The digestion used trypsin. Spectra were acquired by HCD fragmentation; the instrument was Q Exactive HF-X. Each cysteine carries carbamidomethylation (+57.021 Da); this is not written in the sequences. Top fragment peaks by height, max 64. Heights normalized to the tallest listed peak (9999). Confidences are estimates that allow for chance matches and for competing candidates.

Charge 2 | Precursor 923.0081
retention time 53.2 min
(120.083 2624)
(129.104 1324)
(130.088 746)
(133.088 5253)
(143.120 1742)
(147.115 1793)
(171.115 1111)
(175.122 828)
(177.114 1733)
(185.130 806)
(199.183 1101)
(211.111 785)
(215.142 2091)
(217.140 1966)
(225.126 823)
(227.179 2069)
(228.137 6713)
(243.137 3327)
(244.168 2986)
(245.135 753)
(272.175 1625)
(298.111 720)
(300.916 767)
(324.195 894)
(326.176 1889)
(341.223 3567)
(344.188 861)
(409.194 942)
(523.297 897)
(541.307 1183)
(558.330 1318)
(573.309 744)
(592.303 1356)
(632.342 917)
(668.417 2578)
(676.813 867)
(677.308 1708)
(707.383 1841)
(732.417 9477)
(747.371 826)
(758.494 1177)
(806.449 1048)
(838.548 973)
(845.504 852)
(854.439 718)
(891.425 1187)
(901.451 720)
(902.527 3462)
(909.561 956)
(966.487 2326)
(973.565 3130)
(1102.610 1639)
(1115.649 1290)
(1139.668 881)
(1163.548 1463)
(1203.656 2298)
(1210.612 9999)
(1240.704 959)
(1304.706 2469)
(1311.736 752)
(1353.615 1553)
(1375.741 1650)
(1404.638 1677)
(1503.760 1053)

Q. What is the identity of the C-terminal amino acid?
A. Arginine, R.

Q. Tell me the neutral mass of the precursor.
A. The calculation (m/z − 1.00728) × 2 returns 1844.002 Da.

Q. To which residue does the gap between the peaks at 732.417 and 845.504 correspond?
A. A difference of 113.087 is observed; it matches leucine or isoleucine (L/I), residue mass 113.084.

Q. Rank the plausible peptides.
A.
  ELVQATTEAGIPLIM[Oxidation]SR (confidence 0.99)

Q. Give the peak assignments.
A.
- y1, 175.122
- y3, 409.194
- y6, 732.417
- y7, 845.504
- y8, 902.527
- y9, 973.565
- y10, 1102.610
- y11, 1203.656
- y12, 1304.706
- y13, 1375.741
- b2, 243.137
- b5, 541.307
- y6-CH4SO, 668.417
- y9-CH4SO, 909.561
- y12-CH4SO, 1240.704
- b2-H2O, 225.126
- b3-H2O, 324.195
- b5-H2O, 523.297
- b8-H2O, 854.439
- a2, 215.142
- int(LVQ), 341.223

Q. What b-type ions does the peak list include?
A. b2 and b5.

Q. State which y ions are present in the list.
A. y1, y3, y6, y7, y8, y9, y10, y11, y12 and y13.

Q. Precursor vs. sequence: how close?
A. Taking 922.9930 as the calculated m/z, the error equals +16.4 ppm.